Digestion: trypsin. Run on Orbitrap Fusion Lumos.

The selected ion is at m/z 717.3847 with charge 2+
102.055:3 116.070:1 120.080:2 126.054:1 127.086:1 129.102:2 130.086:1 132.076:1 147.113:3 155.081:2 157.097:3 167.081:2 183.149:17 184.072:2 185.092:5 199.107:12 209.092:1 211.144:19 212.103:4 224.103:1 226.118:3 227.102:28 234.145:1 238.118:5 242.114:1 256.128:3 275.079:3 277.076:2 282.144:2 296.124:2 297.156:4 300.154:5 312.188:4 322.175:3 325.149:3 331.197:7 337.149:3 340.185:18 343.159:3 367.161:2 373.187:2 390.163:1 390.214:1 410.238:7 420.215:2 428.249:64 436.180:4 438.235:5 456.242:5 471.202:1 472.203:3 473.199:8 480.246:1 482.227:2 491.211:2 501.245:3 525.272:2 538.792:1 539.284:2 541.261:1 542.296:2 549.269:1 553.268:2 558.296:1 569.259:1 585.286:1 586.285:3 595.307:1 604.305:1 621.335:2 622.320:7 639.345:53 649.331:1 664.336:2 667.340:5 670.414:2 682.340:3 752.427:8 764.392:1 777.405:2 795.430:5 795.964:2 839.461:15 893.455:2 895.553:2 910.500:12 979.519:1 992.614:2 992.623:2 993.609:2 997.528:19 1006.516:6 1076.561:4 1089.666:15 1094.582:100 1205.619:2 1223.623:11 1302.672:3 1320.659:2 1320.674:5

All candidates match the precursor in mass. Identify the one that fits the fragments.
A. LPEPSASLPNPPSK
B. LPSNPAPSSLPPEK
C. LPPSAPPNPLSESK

A

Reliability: 99%
Annotated peaks:
m/z 102.055: imm. E
m/z 129.102: y1-H2O
m/z 130.086: y1-NH3
m/z 147.113: y1
m/z 157.097: int PS-CO
m/z 167.081: int PS-H2O
m/z 183.149: a2
m/z 185.092: int PS
m/z 199.107: int PE-CO
m/z 209.092: int PE-H2O
m/z 211.144: b2
m/z 212.103: int PN
m/z 227.102: int PE
m/z 234.145: y2
m/z 238.118: int PSA-H2O
m/z 256.128: int PSA
m/z 282.144: int PPS
m/z 312.188: a3
m/z 322.175: b3-H2O
m/z 331.197: y3
m/z 340.185: b3
m/z 343.159: int PSAS
m/z 410.238: y4-H2O
m/z 428.249: y4
m/z 456.242: int PSASL
m/z 482.227: int PEPSA
m/z 538.792: y11-H2O++
m/z 539.284: y11-NH3++
m/z 542.296: y5
m/z 569.259: int PEPSAS
m/z 595.307: b6
m/z 621.335: y6-H2O
m/z 622.320: y6-NH3
m/z 639.345: y6
m/z 682.340: b7
m/z 752.427: y7
m/z 777.405: b8-H2O
m/z 795.430: b8
m/z 839.461: y8
m/z 910.500: y9
m/z 979.519: y10-H2O
m/z 997.528: y10
m/z 1006.516: b10
m/z 1094.582: y11
m/z 1205.619: y12-H2O
m/z 1223.623: y12
m/z 1302.672: y13-H2O
m/z 1320.674: y13